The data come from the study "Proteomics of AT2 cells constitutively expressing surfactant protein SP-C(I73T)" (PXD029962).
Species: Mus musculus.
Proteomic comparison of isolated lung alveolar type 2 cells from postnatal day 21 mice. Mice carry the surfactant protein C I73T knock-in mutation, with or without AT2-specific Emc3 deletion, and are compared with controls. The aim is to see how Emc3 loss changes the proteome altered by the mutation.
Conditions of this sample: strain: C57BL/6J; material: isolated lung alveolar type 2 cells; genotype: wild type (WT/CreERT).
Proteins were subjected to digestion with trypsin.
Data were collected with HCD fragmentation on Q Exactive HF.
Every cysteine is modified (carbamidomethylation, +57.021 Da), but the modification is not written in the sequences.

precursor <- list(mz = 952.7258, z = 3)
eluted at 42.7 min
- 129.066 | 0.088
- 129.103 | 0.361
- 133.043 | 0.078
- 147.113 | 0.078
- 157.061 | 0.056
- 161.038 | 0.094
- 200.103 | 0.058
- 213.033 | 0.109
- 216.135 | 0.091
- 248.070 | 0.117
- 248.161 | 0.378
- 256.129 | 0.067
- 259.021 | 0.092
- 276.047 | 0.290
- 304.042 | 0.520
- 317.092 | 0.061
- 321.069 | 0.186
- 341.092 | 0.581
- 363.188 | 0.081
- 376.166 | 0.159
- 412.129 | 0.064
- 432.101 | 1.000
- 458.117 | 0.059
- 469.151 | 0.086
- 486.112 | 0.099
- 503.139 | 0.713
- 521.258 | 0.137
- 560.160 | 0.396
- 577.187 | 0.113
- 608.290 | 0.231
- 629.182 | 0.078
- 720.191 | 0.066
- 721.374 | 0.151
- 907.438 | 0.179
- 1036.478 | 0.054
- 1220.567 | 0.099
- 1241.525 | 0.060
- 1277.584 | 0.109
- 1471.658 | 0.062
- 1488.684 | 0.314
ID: CCQ(-17.03)AGCSSVCSKPNGPSEGELSGTDTK (prob. 75%)
Measured neutral mass: 2855.156 Da
Peaks accounted for: 147.113 -> y_1+; 248.161 -> y_2+; 363.188 -> y_3+; 521.258 -> y_5+; 608.290 -> y_6+; 721.374 -> y_7+; 907.438 -> y_9+; 1036.478 -> y_10+; 1220.567 -> y_12+; 1277.584 -> y_13+; 1488.684 -> y_15+; 321.069 -> b_2+; 432.101 -> b_3+; 503.139 -> b_4+; 560.160 -> b_5+; 720.191 -> b_6+; 129.103 -> y_1-H2O+; 1471.658 -> y_15-NH3+; 486.112 -> b_4-NH3+; 133.043 -> a_1+; 129.066 -> internal AG; 216.135 -> internal SK; 248.070 -> internal CS; 376.166 -> internal CSK